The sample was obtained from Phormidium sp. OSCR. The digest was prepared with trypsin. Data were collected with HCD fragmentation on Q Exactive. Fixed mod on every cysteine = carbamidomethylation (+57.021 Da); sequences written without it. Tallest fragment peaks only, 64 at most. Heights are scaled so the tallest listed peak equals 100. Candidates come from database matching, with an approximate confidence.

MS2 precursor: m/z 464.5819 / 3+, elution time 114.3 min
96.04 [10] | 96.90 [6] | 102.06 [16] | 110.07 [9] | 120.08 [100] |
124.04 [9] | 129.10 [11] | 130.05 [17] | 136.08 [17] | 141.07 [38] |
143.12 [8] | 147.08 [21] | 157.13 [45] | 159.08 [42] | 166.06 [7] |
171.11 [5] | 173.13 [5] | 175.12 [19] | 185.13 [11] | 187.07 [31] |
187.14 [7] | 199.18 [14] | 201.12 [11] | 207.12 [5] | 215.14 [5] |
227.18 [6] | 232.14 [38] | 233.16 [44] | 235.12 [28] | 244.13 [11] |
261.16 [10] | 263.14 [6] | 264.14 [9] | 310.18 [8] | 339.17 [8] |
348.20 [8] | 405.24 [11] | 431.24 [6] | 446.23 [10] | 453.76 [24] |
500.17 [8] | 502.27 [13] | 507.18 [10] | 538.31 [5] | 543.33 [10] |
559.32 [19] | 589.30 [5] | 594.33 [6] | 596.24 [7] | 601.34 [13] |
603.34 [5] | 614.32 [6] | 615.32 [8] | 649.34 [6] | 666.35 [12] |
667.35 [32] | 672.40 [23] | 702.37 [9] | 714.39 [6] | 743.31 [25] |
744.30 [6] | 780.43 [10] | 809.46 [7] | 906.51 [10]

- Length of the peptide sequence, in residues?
  Residue count: 13.

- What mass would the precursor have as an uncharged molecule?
  Neutral mass: 1390.724 Da; formula: (m/z − 1.00728) × 3.

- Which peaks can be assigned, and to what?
  y1 +R = 175.12, y2 +G = 232.14, y4 +VD = 446.23, y5 +I = 559.32, y6 +L = 672.40, y7 +H = 809.46, y7^2 = 405.24, y8 +P = 906.51, y8^2 = 453.76, y11^2 +EGL = 603.34, b2 +GE = 187.07, y11-H2O^2 = 594.33, a2 = 159.08, internal-LPH = 348.20, immonium E = 102.06, immonium H = 110.07

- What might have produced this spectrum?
  GEEGLPHLIVDGR
Est. probability: 0.99
Also possible: none

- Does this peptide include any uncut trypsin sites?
  The peptide contains none.